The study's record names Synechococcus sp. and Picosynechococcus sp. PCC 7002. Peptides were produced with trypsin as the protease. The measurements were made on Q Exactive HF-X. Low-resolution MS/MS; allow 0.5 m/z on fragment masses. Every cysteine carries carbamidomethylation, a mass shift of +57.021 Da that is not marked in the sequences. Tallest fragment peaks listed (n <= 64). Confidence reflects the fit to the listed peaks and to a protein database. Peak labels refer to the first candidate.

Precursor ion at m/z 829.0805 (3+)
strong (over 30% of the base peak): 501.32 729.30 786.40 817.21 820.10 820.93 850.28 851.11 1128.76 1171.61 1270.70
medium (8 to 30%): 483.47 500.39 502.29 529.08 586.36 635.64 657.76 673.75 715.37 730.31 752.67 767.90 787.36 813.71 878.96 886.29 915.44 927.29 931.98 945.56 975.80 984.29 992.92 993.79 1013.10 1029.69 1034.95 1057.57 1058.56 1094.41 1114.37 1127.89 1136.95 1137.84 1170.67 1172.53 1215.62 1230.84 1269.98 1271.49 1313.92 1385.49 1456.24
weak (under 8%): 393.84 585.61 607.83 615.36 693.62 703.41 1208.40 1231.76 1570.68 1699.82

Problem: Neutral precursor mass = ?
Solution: Take the m/z, subtract 1.00728, multiply what remains by 3, and you get 2484.220 Da.

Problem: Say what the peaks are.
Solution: y4 (501.32), y6 +PM (729.30), y7 +G (786.40), y7++ (393.84), y8 +E (915.44), y11 +DAN (1215.62), y12++ +V (657.76), y21++ (1136.95), b5 (500.39), b6 +D (615.36), b9 +GCL (945.56), b10 +L (1058.56), b11 +I (1171.61), b11++ (586.36), b12 +V (1270.70), b13++ +D (693.62), b15 +AN (1570.68), b16 +E (1699.82), b16++ (850.28), b17++ +G (878.96), b19++ +PM (992.92), y4 M+1 (502.29), y6 M+1 (730.31), y7 M+1 (787.36), b11 M+1 (1172.53)

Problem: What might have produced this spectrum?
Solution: {"VLGMVDGCLLIVDANEGPMPQTR": "near certain"}

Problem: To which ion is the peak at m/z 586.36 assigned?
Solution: The peak at m/z 586.36 is assigned to b11++, which represents the first 11 residues (VLGMVDGCLLI), charge 2+.

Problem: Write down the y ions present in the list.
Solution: y4, y6, y7, y8, y11, y12 and y21.

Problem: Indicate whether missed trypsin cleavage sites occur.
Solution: Zero.